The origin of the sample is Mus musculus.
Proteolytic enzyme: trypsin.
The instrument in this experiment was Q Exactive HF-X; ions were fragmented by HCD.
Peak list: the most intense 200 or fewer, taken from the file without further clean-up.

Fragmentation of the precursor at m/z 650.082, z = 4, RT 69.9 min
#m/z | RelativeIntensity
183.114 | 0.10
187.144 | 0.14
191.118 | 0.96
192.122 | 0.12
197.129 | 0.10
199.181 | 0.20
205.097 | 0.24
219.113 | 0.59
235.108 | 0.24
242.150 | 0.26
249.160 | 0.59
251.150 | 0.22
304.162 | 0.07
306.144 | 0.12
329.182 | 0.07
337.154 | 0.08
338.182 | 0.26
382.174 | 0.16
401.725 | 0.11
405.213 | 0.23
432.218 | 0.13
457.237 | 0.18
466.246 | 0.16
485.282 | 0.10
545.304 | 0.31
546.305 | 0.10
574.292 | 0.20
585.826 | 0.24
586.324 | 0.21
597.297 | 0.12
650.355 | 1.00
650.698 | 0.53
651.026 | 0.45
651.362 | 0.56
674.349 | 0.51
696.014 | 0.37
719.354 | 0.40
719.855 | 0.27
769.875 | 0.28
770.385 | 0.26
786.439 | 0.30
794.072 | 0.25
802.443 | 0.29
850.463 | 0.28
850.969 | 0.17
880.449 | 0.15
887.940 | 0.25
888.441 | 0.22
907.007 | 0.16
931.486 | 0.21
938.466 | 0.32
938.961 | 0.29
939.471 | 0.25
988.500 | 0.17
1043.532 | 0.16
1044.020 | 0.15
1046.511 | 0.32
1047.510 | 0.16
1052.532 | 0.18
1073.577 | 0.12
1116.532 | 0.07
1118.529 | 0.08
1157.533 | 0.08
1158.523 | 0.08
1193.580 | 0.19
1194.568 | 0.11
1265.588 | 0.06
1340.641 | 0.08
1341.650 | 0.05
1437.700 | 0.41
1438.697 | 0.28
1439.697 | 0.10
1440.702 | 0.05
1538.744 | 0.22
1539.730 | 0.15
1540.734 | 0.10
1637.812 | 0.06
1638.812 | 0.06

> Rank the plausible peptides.
1. FAYIQVTHVTPFFDEKELQER, 99%

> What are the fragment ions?
y2 +ER 304.162
y3 +Q 432.218
y4 +L 545.304
y5 +E 674.349
y6 +K 802.443
y6++ 401.725
y7 +E 931.486
y7++ 466.246
y8 +D 1046.511
y9 +F 1193.580
y9++ 597.297
y10 +F 1340.641
y11 +P 1437.700
y11++ 719.354
y12 +T 1538.744
y12++ 769.875
y13 +V 1637.812
y14++ +H 887.940
y15++ +T 938.466
b2 +FA 219.113
b3 +Y 382.174
y7-H2O++ 457.237
a2 191.118
int(AY) 235.108
int(IQ) 242.150
int(QVT) 329.182
int(VTH) 338.182
int(YIQ) 405.213
a2 iso1 192.122
y4 iso1 546.305
y11++ iso1 719.855
y14++ iso1 888.441
y15++ iso1 938.961
y15++ iso2 939.471
y8 iso1 1047.510
y10 iso1 1341.650
y11 iso1 1438.697
y11 iso2 1439.697
y11 iso3 1440.702
y13 iso1 1638.812

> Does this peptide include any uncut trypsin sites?
Yes; the enzyme missed 1, after K16.

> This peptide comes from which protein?
Dedicator of cytokinesis protein 9 (Dock9, Q8BIK4), residues 1849 to 1869.

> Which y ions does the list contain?
y2, y3, y4, y5, y6, y7, y8, y9, y10, y11, y12, y13, y14 and y15.

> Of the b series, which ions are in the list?
b2 and b3.